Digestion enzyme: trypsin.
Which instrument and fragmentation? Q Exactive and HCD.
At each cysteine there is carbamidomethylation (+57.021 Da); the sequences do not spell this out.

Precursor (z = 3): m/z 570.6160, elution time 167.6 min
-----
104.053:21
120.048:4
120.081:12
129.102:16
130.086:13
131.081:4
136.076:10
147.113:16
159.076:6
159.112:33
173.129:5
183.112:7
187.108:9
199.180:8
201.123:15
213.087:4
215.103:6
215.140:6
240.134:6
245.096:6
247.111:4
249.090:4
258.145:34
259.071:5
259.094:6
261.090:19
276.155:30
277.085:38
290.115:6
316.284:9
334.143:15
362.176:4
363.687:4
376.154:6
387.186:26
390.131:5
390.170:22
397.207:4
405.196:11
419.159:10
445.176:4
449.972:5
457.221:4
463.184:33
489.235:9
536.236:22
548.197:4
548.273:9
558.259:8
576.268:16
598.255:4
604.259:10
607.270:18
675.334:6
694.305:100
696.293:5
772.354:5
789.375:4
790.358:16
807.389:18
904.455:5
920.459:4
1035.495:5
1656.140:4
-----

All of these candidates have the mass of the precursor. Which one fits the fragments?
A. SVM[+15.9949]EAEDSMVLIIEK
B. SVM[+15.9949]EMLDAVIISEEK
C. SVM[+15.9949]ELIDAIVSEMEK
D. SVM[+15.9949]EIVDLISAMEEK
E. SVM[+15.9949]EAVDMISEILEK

Candidate D, SVM[+15.9949]EIVDLISAMEEK. Looking at matched b and y ions, we get 5 for A, 6 for B, 7 for C, 14 for D and 5 for E.

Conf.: 99%
Explained peaks: [(104.053, "immonium M"), (129.102, "y1-H2O"), (130.086, "y1-NH3"), (131.081, "internal SA-CO"), (147.113, "y1"), (159.076, "internal SA"), (159.112, "a2"), (173.129, "internal IS-CO"), (183.112, "internal IS-H2O"), (187.108, "b2"), (201.123, "internal IS"), (215.103, "internal VD"), (247.111, "internal VM[+15.9949]"), (249.090, "internal M[+15.9949]E-CO"), (258.145, "y2-H2O"), (259.071, "internal M[+15.9949]E-H2O"), (261.090, "internal ME"), (276.155, "y2"), (277.085, "internal M[+15.9949]E"), (290.115, "internal SAM"), (334.143, "b3"), (376.154, "internal VM[+15.9949]E"), (387.186, "y3-H2O"), (390.131, "internal MEE"), (390.170, "internal M[+15.9949]EI"), (405.196, "y3"), (419.159, "internal SAME"), (445.176, "b4-H2O"), (463.184, "b4"), (489.235, "internal VM[+15.9949]EI"), (536.236, "y4"), (548.273, "a5"), (558.259, "b5-H2O"), (576.268, "b5"), (607.270, "y5"), (675.334, "b6"), (694.305, "y6"), (772.354, "b7-H2O"), (789.375, "y7-H2O"), (790.358, "b7"), (807.389, "y7"), (1035.495, "y9")]